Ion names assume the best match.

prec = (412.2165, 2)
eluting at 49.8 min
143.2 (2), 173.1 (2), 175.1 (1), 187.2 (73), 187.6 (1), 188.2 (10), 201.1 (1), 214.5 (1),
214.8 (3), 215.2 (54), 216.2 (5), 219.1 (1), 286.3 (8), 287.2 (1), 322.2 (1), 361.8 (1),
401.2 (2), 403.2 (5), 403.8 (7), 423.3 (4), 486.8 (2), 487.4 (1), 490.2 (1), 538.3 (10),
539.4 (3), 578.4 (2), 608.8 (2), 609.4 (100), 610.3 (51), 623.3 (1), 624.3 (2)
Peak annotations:
mz,ion
187.2,a2
215.2,b2
286.3,b3
403.2,precursor-H2O^2
423.3,y3
538.3,y4
539.4,y4 13C
609.4,y5
610.3,y5 13C
ID: TLADTFR 0.99
Formula: C36H58N10O12 | Calculated mass: 822.4236 Da | Precursor mass error: -6.2 ppm | Intensity explained: 86% | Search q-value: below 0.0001 | Protein match: MHD domain-containing protein (AB1Y20_016613, A0AB34IAB7) | Residues: 27-33 | Organism: Prymnesium parvum | Observed mass: 822.418 Da | Residues the ladder does not order: T1-L2, T5-R7

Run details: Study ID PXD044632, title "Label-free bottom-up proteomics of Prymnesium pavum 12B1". Organism(s): Prymnesium parvum. Sample conditions: strain: 12B1; material: lyophilized cell pellet; extract: tryptic peptides (urea/SDS lysate). Cleavage enzyme: trypsin. Acquisition details: instrument Orbitrap Fusion, fragmentation CID. MS2 resolution: low (0.5 m/z tolerance).